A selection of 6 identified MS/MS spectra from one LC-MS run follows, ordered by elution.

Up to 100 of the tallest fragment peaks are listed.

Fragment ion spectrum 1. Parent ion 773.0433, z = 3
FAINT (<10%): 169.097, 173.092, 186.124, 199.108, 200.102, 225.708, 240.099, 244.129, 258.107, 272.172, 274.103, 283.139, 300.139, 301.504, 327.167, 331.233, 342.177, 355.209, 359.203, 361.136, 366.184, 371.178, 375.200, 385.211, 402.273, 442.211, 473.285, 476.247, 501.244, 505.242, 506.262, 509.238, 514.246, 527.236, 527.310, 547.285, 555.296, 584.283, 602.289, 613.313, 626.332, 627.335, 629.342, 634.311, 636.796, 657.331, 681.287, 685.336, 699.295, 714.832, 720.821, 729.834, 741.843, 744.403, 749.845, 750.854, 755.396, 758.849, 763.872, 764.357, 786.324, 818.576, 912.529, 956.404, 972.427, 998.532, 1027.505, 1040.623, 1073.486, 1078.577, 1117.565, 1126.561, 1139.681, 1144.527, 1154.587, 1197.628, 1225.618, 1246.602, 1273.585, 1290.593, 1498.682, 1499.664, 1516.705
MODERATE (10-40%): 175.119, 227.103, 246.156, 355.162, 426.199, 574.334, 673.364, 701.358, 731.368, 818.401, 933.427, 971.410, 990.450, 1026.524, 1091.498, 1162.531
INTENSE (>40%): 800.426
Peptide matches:
1. TRGGETVVPEQATGDSPSATEAR isolated at M+1, 99%
Elemental formula: C93H154N30O39
Fragment assignments: 800.426: b8, 818.401: y8, 731.368: y7, 990.450: y10, 355.162: int(PEQ), 701.358: b7, 1091.498: y11, 227.103: int(PE), 1162.531: y12, 175.119: y1, 933.427: y9, 246.156: y2, 1026.524: b10, 673.364: a7, 426.199: int(PEQA), 199.108: int(PE-CO), 602.289: b6, 1154.587: b11, 476.247: y4, 634.311: y6, 366.184: y7(2+), 501.244: b5, 1290.593: y13, 1197.628: a12, 749.845: y15-H2O(2+), 1498.682: y15-H2O, 1144.527: y12-H2O, 1225.618: b12, 758.849: y15(2+), 547.285: y5, 375.200: y3, 613.313: b12(2+), 1073.486: y11-H2O, 584.283: b6-H2O, 998.532: a10, 636.796: y13-H2O(2+), 342.177: b7-H2O(2+), 1499.664: y15-NH3, 274.103: int(TGD), 240.099: int(EQ-H2O), 200.102: int(QA), 361.136: int(TGDS), 173.092: int(AT), 258.107: int(EQ)

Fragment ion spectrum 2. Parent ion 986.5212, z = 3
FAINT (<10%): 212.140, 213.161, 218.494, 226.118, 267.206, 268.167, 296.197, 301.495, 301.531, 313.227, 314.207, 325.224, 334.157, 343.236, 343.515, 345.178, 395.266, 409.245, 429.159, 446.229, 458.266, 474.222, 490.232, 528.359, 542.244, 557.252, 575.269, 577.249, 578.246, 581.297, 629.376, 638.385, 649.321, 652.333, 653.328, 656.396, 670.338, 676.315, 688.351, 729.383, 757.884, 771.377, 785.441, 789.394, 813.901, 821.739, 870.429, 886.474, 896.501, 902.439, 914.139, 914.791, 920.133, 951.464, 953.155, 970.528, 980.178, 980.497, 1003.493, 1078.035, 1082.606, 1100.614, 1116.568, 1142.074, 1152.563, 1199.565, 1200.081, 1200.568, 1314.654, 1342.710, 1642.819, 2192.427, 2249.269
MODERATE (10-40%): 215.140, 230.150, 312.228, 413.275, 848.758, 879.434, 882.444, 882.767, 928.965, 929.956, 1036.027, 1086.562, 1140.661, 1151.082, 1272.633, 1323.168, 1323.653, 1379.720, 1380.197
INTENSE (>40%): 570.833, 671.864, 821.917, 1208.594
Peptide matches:
1. VVITKDETTIVDGAGDSDQVAGRVNQIR isolated at M+1, 99%
Elemental formula: C123H210N38O46
Fragment assignments: 821.917: y16(2+), 671.864: y12(2+), 1208.594: y23(2+), 570.833: y10(2+), 928.965: y18(2+), 230.150: int(TK), 1036.027: y20(2+), 879.434: y17(2+), 1151.082: y22(2+), 1086.562: y21(2+), 1323.168: y25(2+), 215.140: int(IT), 1272.633: y24(2+), 312.228: b3, 413.275: b4, 882.444: y25(3+), 1140.661: y10, 1379.720: y26(2+), 1200.081: y23-NH3(2+), 1642.819: y16, 1314.654: y25-NH3(2+), 920.133: y26(3+), 1142.074: y22-H2O(2+), 785.441: b7, 656.396: b6, 1342.710: y12, 345.178: int(TKD), 757.884: y14(2+), 980.497: precursor-NH3(3+), 343.236: int(ITK), 474.222: int(TKDE), 1199.565: y23-H2O(2+), 212.140: int(TK-H2O), 638.385: b6-H2O, 896.501: y8-NH3, 953.155: y27(3+), 296.197: int(VIT-H2O), 886.474: b8, 980.178: precursor-H2O(3+), 395.266: b4-H2O, 629.376: y5, 1082.606: b10-H2O, 325.224: int(ITK-H2O), 314.207: int(VIT), 870.429: y17-H2O(2+), 1100.614: b10, 970.528: b9-NH3, 1078.035: b22-NH3(2+), 729.383: y13(2+), 213.161: int(VI)

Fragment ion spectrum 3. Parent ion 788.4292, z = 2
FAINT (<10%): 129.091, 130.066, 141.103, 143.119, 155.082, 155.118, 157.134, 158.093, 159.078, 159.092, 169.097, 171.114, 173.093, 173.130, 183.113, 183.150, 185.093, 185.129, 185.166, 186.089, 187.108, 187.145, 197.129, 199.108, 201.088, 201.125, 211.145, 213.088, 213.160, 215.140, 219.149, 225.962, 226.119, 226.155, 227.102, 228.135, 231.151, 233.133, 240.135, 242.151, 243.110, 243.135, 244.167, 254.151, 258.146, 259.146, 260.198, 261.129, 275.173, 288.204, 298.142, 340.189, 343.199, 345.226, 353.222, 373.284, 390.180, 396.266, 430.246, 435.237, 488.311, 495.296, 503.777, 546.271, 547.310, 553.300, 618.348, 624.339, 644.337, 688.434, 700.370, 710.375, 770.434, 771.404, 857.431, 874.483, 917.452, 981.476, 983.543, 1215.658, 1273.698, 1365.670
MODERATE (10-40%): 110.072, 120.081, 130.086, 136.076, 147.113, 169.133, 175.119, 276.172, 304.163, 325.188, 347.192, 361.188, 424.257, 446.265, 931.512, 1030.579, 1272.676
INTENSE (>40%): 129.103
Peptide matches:
1. [Carbamidomethyl]-VFGGQVGGETVDLLK, 85%
Elemental formula: C70H114N18O23
Fragment assignments: 129.103: a1, 276.172: a2, 120.081: F immonium, 931.512: y9, 304.163: b2, 147.113: y1, 1272.676: y13, 361.188: b3, 1030.579: y10, 130.086: y1-NH3, 546.271: b5, 488.311: y4, 260.198: y2, 373.284: y3, 688.434: y6, 243.110: int(GGQ), 710.375: y14(2+), 390.180: int(FGGQ), 874.483: y8, 1215.658: y12

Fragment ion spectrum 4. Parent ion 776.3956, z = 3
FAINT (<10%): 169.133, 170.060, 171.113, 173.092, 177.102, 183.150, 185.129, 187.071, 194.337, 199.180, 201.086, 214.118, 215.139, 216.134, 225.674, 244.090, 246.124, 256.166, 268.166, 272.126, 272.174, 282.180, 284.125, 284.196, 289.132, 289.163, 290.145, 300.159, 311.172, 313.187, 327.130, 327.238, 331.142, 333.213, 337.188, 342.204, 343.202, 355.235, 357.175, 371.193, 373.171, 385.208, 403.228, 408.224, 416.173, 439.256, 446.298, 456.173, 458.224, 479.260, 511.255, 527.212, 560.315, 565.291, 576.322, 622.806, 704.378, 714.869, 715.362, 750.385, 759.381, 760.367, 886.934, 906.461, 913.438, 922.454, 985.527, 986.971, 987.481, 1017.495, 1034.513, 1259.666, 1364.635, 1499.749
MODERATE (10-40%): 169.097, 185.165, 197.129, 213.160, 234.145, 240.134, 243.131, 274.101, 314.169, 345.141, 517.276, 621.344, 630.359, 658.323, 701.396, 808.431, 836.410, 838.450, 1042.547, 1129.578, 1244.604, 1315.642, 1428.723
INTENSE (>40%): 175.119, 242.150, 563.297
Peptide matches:
1. AVLEATQDALADSGFHALNLDR, 95%
Elemental formula: C100H159N29O35; Protein: TetR/AcrR family transcriptional regulator (OGH68_23065, A0ABY6IAN2); Peptide ends: one end was not made by the enzyme
Fragment assignments: 175.119: y1, 1315.642: y12, 1244.604: y11, 1129.578: y10, 701.396: y6, 838.450: y7, 1042.547: y9, 517.276: y4, 630.359: y5, 345.141: int(TQD), 314.169: int(LEA), 1428.723: y13, 658.323: y12(2+), 922.454: y17(2+), 750.385: y14(2+), 565.291: y10(2+), 985.527: y8, 714.869: y13(2+), 327.130: int(TQD-H2O), 371.193: int(DALA), 290.145: y2, 171.113: b2, 1499.749: y14, 300.159: int(DAL), 342.204: int(VLE), 403.228: y3, 913.438: y17-H2O(2+), 622.806: y11(2+), 284.196: b3, 256.166: int(ALA)

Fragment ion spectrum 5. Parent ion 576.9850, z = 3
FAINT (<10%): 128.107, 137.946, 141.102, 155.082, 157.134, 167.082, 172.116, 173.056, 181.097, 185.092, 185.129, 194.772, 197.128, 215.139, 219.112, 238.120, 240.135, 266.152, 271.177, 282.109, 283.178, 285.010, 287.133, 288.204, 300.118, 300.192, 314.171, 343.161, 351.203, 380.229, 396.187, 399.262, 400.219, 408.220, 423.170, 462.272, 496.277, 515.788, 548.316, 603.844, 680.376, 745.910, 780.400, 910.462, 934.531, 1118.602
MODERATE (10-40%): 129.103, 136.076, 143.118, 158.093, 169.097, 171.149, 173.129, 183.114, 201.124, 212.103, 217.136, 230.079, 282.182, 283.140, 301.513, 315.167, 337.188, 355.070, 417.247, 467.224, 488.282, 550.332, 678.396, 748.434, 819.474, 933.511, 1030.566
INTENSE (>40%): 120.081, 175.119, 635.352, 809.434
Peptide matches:
1. VTVVDPSPNALFALER isolated at M+1, 99%
Elemental formula: C78H126N20O24; Protein: Methyltransferase (OGH68_09165, A0ABY6I3S8)
Fragment assignments: 635.352: y5, 175.119: y1, 120.081: F immonium, 488.282: y4, 212.103: int(PN), 282.182: b3-H2O, 819.474: y7, 173.129: a2, 201.124: b2, 183.114: b2-H2O, 1030.566: y9, 283.140: int(PNA), 748.434: y6, 933.511: y8, 467.224: int(PSPNA), 417.247: y3, 158.093: y1-NH3, 167.082: int(PS-H2O), 185.092: int(PS), 287.133: y2-NH3, 515.788: y9(2+), 314.171: int(VVD), 185.129: int(AL), 300.192: b3, 219.112: int(FA), 300.118: int(DPS), 157.134: int(AL-CO), 400.219: y3-NH3, 282.109: int(DPS-H2O), 396.187: int(PSPN), 399.262: b4, 496.277: b5-H2O

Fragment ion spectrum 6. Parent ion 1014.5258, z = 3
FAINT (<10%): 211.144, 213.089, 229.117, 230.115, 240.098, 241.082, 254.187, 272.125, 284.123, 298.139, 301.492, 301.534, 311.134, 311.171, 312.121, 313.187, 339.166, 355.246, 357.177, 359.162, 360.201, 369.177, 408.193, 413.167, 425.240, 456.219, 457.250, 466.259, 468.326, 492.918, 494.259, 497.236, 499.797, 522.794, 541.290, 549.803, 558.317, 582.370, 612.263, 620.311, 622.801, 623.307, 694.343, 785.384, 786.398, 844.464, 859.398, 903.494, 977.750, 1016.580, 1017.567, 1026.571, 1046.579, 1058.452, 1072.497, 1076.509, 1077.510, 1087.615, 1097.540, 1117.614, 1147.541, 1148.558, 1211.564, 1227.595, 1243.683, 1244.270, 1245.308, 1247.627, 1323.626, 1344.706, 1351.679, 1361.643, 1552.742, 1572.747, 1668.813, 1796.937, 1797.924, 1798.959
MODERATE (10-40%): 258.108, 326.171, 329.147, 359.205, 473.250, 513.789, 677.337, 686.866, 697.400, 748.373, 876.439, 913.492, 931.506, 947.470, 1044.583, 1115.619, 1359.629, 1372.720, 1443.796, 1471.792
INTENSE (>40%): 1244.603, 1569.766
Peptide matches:
1. RVVLNDFSLAQEVPLDPAEAQAGFNPSR isolated at M+1, 99%
Elemental formula: C134H210N38O43
Fragment assignments: 1244.603: y12, 1569.766: y15, 326.171: int(EVP), 1471.792: b13, 1372.720: b12, 1115.619: b10, 1044.583: b9, 258.108: int(QE), 697.400: b6, 913.492: b8-H2O, 947.470: y9, 931.506: b8, 359.205: y3, 677.337: y6, 748.373: y7, 686.866: b12(2+), 1359.629: y13, 513.789: b9-H2O(2+), 473.250: y4, 329.147: int(AQE), 1443.796: a13, 876.439: y8, 623.307: int(PLDPAE), 844.464: b7, 622.801: y12(2+), 457.250: b8-H2O(2+), 1243.683: b11, 558.317: b10(2+), 785.384: y15(2+), 298.139: int(PAE), 355.246: b3, 1077.510: y10 iso1, 582.370: b5, 1796.937: b16, 1076.509: y10, 369.177: int(PAEA), 240.098: int(QE-H2O), 1147.541: y11, 357.177: int(QEV), 468.326: b4, 211.144: int(PL), 466.259: b8(2+), 522.794: b9(2+), 620.311: y5, 313.187: int(LAQ), 497.236: int(PAEAQ), 1552.742: y15-NH3, 230.115: int(QE-CO), 284.123: int(DPA), 494.259: int(PLDPA), 1668.813: y16, 1026.571: b9-H2O, 1227.595: y12-NH3, 311.134: int(AQE-H2O), 272.125: int(AEA), 859.398: y8-NH3, 425.240: int(VPLD), 456.219: y4-NH3, 213.089: int(DP), 229.117: int(EV), 413.167: int(DPAE), 549.803: b10-NH3(2+), 339.166: y6(2+)

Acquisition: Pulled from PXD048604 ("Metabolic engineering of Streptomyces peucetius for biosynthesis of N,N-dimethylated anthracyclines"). The biological material was derived from Streptomyces peucetius subsp. caesius. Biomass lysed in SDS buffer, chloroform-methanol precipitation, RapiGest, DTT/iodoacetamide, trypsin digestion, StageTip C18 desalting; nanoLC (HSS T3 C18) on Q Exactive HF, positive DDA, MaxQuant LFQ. Proteins were digested with trypsin. The spectra come from Q Exactive HF, and fragmentation was by HCD.